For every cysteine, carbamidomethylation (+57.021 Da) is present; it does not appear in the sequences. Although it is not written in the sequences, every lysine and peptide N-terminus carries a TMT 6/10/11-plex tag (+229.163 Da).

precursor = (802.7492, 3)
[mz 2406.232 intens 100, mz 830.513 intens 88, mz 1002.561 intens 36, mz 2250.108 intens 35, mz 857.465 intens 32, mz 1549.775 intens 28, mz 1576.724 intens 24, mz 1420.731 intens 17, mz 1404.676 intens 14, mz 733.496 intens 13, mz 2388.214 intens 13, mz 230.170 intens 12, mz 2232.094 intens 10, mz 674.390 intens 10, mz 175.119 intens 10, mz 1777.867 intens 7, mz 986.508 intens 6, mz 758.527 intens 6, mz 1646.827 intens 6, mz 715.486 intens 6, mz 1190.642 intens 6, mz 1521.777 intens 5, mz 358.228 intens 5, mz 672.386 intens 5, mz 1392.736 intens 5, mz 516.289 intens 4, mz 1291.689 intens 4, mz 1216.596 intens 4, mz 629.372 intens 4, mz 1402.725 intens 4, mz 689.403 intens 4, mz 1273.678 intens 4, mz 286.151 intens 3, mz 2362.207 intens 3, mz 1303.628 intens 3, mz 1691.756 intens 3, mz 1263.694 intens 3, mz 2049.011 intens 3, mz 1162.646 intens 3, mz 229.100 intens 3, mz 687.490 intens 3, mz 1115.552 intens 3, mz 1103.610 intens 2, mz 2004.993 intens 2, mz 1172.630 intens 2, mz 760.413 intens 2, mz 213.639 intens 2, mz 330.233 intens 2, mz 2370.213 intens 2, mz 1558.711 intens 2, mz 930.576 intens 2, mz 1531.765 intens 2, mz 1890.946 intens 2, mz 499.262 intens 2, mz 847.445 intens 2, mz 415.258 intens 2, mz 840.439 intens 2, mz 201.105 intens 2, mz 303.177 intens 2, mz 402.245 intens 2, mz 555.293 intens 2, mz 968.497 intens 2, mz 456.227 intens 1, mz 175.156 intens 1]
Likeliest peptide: QKN[Deamidated]GDTSTEEPMLNVQR, firm
Mods: deamidation on N3 | Elemental formula: C94[13C]8H170N26[15N]2O36S | Calculated mass: 2405.2262 Da | Cleavages seen: 15 of 16 | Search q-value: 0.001 | Protein's organism: Homo sapiens | Precursor neutral mass: 2405.226 Da
Ions assigned: y1 at 175.119 | y2 at 303.177 | y3 at 402.245 | y4 at 516.289 | y5 at 629.372 | y6 at 760.413 | y7 at 857.465 | y8 at 986.508 | y9 at 1115.552 | y10 at 1216.596 | y11 at 1303.628 | y12 at 1404.676 | y14 at 1576.724 | y15 at 1691.756 | y16 at 2049.011 | b1 at 358.228 | b2 at 715.486 | b3 at 830.513 | b5 at 1002.561 | b6 at 1103.610 | b7 at 1190.642 | b8 at 1291.689 | b9 at 1420.731 | b10 at 1549.775 | b11 at 1646.827 | b12 at 1777.867 | b13 at 1890.946 | b14 at 2004.993 | y2-NH3 at 286.151 | y4-NH3 at 499.262 | y7-NH3 at 840.439 | y8-H2O at 968.497 | y14-H2O at 1558.711 | b7-H2O at 1172.630 | b8-H2O at 1273.678 | b9-H2O at 1402.725 | b10-H2O at 1531.765 | a1 at 330.233 | a2 at 687.490 | a7 at 1162.646 | a8 at 1263.694 | a9 at 1392.736 | a10 at 1521.777 | precursor at 2406.232 | int PM-CO at 201.105 | int PM at 229.100 | int PMLN at 456.227 | int PMLNV at 555.293 | intact tag at 230.170

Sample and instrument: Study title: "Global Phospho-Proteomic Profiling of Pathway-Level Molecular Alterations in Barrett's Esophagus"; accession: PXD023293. Organism of origin: Homo sapiens. Recorded for this sample: material: esophageal biopsy; multiplexed: Barrett's esophagus, paired adjacent normal and non-Barrett's control biopsies. The proteins had been digested by trypsin. The experiment used Q Exactive HF-X as its mass spectrometer. Fragment peaks have been charge-reduced to 1+ wherever their charge could be determined.